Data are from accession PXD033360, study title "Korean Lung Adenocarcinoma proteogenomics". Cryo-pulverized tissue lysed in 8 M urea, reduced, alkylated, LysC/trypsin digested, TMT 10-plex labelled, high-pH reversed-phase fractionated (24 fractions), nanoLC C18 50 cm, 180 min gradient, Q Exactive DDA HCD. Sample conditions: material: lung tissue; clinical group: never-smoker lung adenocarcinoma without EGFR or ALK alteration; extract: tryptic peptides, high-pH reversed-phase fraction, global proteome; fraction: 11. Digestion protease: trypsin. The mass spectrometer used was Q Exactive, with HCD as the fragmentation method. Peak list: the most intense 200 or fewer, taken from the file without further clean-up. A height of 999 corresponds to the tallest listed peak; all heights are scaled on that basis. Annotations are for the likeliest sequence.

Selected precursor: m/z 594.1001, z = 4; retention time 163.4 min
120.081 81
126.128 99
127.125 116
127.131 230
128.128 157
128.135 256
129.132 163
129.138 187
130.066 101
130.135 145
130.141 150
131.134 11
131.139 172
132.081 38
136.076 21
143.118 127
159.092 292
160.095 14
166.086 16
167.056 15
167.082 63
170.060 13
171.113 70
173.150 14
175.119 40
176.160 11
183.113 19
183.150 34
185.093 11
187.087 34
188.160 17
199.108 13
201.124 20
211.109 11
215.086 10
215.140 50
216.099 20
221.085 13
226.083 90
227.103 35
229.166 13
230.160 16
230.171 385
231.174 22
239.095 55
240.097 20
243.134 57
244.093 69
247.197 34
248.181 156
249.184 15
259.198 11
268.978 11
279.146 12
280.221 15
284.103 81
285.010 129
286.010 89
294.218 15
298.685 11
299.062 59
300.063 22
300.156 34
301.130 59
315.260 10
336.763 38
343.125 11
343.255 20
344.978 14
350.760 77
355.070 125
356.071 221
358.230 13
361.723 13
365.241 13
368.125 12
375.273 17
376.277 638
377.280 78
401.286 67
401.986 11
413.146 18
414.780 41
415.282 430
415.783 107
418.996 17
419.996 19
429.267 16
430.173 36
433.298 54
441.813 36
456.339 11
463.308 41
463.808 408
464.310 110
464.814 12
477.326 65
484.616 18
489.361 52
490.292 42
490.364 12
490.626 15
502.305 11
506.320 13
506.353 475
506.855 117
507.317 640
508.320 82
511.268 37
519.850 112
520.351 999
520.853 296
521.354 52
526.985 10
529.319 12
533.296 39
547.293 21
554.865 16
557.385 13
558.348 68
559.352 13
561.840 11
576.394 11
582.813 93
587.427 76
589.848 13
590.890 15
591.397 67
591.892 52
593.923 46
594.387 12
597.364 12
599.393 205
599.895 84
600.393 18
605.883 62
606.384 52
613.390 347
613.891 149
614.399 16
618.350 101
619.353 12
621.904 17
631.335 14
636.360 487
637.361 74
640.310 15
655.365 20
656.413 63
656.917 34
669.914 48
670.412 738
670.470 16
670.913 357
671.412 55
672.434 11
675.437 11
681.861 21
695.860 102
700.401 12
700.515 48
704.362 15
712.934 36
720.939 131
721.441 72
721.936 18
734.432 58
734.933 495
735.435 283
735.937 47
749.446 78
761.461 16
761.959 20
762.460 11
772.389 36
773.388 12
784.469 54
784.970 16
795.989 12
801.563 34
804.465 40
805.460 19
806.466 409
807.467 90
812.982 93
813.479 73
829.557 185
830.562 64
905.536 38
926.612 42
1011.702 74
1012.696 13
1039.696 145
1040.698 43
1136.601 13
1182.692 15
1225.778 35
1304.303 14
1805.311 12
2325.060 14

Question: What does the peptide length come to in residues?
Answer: Residues: 14.

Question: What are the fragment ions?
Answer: b5^2+ (520.35), b7^2+ (670.41), y2 (507.32), y1 (376.28), b8^2+ (734.93), y3 (636.36), b3^2+ (415.28), y5 (806.47), b4^2+ (463.81), cleaved tag (230.17), b7^2+ iso1 (670.91), b6^2+ (613.39), b5^2+ iso1 (520.85), imm. W (159.09), b8^2+ iso1 (735.44), tag reporter (128.14), tag reporter (127.13), tag reporter (129.14), b3 (829.56), tag reporter (131.14), tag reporter (129.13), tag reporter (128.13), tag reporter (130.14), b6^2+ iso1 (613.89), b5 (1039.70), tag reporter (130.14), internal-GL-28 (143.12), tag reporter (127.13), b4^2+ iso1 (464.31), b3^2+ iso1 (415.78), y3-18 (618.35), tag reporter (126.13), b10^2+ (812.98), internal-NE-18 (226.08), y5 iso1 (807.47), y2 iso1 (508.32), y4 (749.45), y1 iso1 (377.28), b2^2+ (350.76), b1 (587.43), y3 iso1 (637.36), a5 (1011.70), b10^2+ iso1 (813.48), internal-GL (171.11), internal-NE (244.09), b3 iso1 (830.56), internal-WN (301.13), internal-LE (243.13), b7^2+ iso2 (671.41), b9^2+ (784.47), b5^2+ iso2 (521.35), internal-LE-28 (215.14), b2 (700.52), b8^2+ iso2 (735.94), b5 iso1 (1040.70), b4 (926.61), y2-17 (490.29), b10-17^2+ (804.47), y6 (905.54), internal-PIWN (511.27), internal-WNE (430.17), b6 (1225.78), internal-EP (227.10), a3 (801.56), internal-GLE (300.16), cleaved tag iso1 (231.17), internal-NE-28 (216.10), b9^2+ iso1 (784.97), b6^2+ iso2 (614.40), internal-PIWNE (640.31), b1^2+ (294.22), imm. W iso1 (160.10), p-17^4+ (589.85), a5 iso1 (1012.70), internal-EP-28 (199.11), y3-18 iso1 (619.35), b4^2+ iso2 (464.81), tag reporter (131.13)

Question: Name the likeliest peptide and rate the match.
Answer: (tmt)-K(tmt)LEPIWNEVGLEMK(tmt) [confident, 99%]

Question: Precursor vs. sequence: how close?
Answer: The calculated m/z is 594.1009, so the error is -1.4 ppm.

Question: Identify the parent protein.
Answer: Protein disulfide-isomerase TMX3 (TMX3, Q96JJ7), residues 58 to 71.

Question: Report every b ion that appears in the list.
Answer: b1, b2, b3, b4, b5, b6, b7, b8, b9 and b10.

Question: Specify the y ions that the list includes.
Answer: y1, y2, y3, y4, y5 and y6.